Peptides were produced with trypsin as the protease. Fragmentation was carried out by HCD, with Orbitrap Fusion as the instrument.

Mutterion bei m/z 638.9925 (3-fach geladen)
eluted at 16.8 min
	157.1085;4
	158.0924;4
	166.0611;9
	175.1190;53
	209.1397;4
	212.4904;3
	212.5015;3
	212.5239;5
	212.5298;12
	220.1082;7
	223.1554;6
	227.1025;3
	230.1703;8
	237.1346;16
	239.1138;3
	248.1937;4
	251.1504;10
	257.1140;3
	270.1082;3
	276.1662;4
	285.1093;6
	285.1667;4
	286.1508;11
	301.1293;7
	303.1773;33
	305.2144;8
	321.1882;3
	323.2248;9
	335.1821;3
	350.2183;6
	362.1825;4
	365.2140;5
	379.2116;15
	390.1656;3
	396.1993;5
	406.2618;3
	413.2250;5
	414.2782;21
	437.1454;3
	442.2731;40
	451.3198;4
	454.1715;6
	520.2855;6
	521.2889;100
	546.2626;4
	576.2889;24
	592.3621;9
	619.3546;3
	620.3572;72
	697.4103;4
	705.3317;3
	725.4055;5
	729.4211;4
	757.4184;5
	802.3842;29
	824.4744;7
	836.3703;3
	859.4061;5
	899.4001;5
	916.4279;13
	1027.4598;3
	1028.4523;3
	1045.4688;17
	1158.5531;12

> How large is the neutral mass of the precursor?
The neutral mass is 1913.956 Da, from (m/z − 1.00728) × 3.

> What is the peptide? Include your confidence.
(tmtpro)-TDVHLENPEYHTR, probability 0.99

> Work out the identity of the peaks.
521.2889 is b2, 620.3572 is b3, 175.1190 is y1, 802.3842 is y6, 576.2889 is y4, 1045.4688 is y8, 237.1346 is int(VH), 379.2116 is b4^2+, 916.4279 is y7, 1158.5531 is y9, 251.1504 is int(HL), 592.3621 is a3, 305.2144 is tag ion, 301.1293 is int(YH), 223.1554 is int(HL-CO), 350.2183 is int(VHL), 899.4001 is y7-NH3, 396.1993 is y3-NH3, 757.4184 is b4, 413.2250 is y3, 276.1662 is y2, 158.0924 is y1-NH3, 209.1397 is int(VH-CO), 157.1085 is y1-H2O, 729.4211 is a4, 406.2618 is b1, 227.1025 is int(PE), 705.3317 is y5, 1028.4523 is y8-NH3, 239.1138 is int(HT), 390.1656 is int(PEY), 1027.4598 is y8-H2O

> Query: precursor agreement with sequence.
Computed m/z 638.9925, giving 0.0 ppm error.

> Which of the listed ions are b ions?
b1, b2, b3 and b4.

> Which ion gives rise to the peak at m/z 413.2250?
Ion: y3. m/z: 413.2250. Corresponds to the last 3 residues (HTR), charge 1+.

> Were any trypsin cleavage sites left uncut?
Missed cleavages: none.